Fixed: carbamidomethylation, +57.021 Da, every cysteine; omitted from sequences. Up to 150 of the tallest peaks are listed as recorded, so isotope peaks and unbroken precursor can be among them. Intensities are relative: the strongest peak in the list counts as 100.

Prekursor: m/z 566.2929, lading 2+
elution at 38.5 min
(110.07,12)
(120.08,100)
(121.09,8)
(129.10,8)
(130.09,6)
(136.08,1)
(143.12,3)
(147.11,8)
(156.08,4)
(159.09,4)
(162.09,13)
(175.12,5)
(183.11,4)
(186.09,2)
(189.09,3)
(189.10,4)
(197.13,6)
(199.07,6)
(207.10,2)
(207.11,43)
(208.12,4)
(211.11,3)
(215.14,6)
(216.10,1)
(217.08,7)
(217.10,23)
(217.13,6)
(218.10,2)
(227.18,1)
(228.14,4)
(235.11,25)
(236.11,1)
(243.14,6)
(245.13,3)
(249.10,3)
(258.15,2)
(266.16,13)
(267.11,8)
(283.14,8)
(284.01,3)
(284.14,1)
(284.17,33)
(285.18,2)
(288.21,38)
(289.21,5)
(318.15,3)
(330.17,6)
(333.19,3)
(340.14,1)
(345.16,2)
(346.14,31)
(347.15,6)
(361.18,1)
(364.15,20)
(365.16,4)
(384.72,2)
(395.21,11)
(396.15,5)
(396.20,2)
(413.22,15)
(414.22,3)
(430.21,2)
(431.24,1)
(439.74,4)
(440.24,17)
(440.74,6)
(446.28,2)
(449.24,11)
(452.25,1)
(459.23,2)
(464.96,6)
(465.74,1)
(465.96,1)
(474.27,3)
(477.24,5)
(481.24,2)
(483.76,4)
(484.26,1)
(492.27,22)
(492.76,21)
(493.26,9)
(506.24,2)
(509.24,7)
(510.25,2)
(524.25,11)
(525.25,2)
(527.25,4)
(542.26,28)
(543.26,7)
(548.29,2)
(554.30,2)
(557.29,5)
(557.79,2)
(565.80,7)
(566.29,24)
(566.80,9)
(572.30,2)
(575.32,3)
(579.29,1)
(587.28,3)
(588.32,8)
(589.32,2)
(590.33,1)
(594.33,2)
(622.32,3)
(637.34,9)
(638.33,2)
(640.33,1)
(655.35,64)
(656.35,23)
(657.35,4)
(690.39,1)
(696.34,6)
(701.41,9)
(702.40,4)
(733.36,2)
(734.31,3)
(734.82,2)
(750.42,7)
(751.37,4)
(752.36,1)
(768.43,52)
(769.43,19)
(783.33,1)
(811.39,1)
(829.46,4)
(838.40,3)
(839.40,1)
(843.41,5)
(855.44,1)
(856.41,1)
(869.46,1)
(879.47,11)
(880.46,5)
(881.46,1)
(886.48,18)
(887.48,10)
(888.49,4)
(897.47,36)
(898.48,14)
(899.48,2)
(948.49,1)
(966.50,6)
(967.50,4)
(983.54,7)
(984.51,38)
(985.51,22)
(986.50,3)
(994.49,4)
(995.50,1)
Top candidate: FSQ(deam)ILEEHK (prob. 99%)
Chemical formula: C51H78N12O17 | Calculated monoisotopic mass: 1130.5608 Da | Error: +9.2 ppm | Protein match: SH3 domain-binding protein 5-like (SH3BP5L, Q7L8J4) | Order taken from the database: none
Identified fragments:
immonium H 110.07
immonium F 120.08
immonium F M+1 121.09
y(1)-H2O+ 129.10
y(1)-NH3+ 130.09
y(1)+ 147.11
a(2)+ 207.11
a(2)+ M+1 208.12
int(Q(deam)I-CO) 215.14
b(2)-H2O+ 217.10
b(2)-H2O+ M+1 218.10
int(IL) 227.18
b(2)+ 235.11
b(2)+ M+1 236.11
int(Q(deam)I) 243.14
int(EH-H2O) 249.10
y(2)-H2O+ 266.16
int(EH) 267.11
y(2)+ 284.17
y(2)+ M+1 285.18
int(SQ(deam)I) 330.17
b(3)-H2O+ 346.14
b(3)-H2O+ M+1 347.15
b(3)+ 364.15
b(3)+ M+1 365.16
y(6)++ 384.72
y(3)-H2O+ 395.21
int(EEH) 396.15
y(3)+ 413.22
y(3)+ M+1 414.22
y(7)-H2O++ 440.24
y(7)-H2O++ M+1 440.74
y(7)++ 449.24
b(4)-H2O+ 459.23
b(4)+ 477.24
y(8)-H2O++ 483.76
y(8)-H2O++ M+1 484.26
int(LEEH) 509.24
y(4)-H2O+ 524.25
y(4)-H2O+ M+1 525.25
y(4)+ 542.26
y(4)+ M+1 543.26
precursor-H2O++ 557.29
precursor-H2O++ M+1 557.79
precursor++ 566.29
y(5)-H2O+ 637.34
y(5)-H2O+ M+1 638.33
y(5)+ 655.35
y(5)+ M+1 656.35
y(5)+ M+2 657.35
y(6)-H2O+ 750.42
y(6)+ 768.43
y(6)+ M+1 769.43
y(7)-H2O+ 879.47
y(7)+ 897.47
y(7)+ M+1 898.48
y(7)+ M+2 899.48
y(8)-H2O+ 966.50
y(8)-H2O+ M+1 967.50
y(8)+ 984.51
y(8)+ M+1 985.51

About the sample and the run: Sample organism: Homo sapiens. Fragmentation method: HCD.